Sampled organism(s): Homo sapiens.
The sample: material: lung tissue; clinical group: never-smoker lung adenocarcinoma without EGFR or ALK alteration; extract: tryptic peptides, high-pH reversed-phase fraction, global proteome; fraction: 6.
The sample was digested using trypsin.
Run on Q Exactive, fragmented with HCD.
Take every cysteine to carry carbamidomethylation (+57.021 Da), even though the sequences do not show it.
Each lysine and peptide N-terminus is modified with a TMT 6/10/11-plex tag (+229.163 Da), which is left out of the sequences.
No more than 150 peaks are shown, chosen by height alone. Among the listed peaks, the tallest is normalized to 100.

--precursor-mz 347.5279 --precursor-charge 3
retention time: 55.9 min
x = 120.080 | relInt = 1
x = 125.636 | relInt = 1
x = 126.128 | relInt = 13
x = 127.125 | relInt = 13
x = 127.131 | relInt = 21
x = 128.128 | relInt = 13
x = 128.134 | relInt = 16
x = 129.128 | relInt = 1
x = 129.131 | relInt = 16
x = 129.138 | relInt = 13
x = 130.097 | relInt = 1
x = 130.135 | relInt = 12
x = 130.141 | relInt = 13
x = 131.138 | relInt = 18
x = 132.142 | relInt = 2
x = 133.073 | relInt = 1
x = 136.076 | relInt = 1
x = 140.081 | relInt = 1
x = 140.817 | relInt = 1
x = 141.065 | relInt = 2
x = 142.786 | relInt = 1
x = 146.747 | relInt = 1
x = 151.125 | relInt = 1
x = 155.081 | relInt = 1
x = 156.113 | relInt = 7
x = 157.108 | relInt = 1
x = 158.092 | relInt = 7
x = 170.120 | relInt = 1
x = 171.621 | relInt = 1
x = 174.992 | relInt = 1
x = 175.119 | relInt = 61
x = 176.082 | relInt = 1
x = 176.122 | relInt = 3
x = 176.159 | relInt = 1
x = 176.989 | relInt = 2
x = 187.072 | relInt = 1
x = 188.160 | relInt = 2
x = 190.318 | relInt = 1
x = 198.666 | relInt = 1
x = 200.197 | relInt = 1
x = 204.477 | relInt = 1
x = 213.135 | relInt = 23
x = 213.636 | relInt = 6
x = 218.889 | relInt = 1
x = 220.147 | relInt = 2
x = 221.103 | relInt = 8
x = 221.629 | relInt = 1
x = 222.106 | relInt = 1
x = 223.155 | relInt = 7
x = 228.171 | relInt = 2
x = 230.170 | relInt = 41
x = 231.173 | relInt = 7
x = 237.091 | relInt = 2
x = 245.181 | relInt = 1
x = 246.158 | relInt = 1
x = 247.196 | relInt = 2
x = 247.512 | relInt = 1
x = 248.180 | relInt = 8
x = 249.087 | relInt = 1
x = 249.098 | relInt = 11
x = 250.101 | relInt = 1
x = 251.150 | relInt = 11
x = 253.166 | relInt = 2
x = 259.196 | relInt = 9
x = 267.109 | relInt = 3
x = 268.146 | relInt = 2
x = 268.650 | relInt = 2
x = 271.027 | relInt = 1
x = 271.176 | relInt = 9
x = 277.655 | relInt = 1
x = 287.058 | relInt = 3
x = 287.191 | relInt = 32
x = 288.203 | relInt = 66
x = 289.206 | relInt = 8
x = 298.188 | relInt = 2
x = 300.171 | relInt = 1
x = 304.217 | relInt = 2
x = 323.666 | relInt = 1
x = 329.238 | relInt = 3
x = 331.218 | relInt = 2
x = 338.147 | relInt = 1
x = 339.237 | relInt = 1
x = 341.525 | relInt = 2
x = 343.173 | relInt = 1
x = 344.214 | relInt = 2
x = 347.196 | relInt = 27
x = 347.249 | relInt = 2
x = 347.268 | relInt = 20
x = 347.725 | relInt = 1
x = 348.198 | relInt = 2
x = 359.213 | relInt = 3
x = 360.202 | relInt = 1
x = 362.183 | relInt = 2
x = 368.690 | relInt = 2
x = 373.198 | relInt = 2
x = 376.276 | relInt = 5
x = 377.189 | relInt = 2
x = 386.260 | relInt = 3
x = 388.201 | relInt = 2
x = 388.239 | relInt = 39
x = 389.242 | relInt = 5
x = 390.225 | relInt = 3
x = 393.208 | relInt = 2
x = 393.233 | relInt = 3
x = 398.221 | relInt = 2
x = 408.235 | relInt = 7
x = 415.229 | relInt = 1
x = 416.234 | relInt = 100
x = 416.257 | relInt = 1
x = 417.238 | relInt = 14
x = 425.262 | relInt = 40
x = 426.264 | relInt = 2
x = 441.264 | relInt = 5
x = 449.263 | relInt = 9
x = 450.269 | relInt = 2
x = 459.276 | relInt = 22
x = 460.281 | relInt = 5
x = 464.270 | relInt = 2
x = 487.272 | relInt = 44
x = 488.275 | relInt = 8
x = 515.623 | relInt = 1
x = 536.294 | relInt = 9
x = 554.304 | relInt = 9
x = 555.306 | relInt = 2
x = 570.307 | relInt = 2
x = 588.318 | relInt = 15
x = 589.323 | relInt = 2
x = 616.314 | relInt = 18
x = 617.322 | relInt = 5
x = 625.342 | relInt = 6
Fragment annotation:
175.119	y1 +R
288.203	y2 +L
425.262	y3 +H
213.135	y3^2+
554.304	y4 +E
277.655	y4^2+
625.342	y5 +A
287.191	b1 +G
416.234	b2 +E
487.272	b3 +A
616.314	b4 +E
377.189	b5^2+ +H
157.108	y1-H2O
158.092	y1-NH3
271.176	y2-NH3
408.235	y3-NH3
536.294	y4-H2O
368.690	y6-H2O^2+
398.221	b2-H2O
259.196	a1
388.239	a2
459.276	a3
588.318	a4
341.525	prec-H2O^3+
223.155	internal HL-CO
249.098	internal EH-H2O
251.150	internal HL
267.109	internal EH
338.147	internal AEH
230.170	cleaved tag
126.128	reporter ion
127.125	reporter ion
127.131	reporter ion
128.128	reporter ion
128.134	reporter ion
129.128	reporter ion
129.131	reporter ion
129.138	reporter ion
130.135	reporter ion
130.141	reporter ion
131.138	reporter ion
132.142	reporter ion iso1
176.122	y1 iso1
213.636	y3^2+ iso1
231.173	cleaved tag iso1
250.101	internal EH-H2O iso1
289.206	y2 iso1
389.242	a2 iso1
417.238	b2 iso1
426.264	y3 iso1
460.281	a3 iso1
488.275	b3 iso1
555.306	y4 iso1
589.323	a4 iso1
617.322	b4 iso1
ID: GEAEHLR [0.99]
PTMs: only the fixed ones
Calculated mass: 1039.5613 Da
Precursor mass error: +0.5 ppm
Explained intensity: 81%
Cleavages seen: 6 of 6
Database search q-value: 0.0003
Protein match: Testis-expressed protein 10 (TEX10, Q9NXF1)
Protein positions: 814-820
Observed mass: 1039.562 Da
Order not fixed by the main ion series: none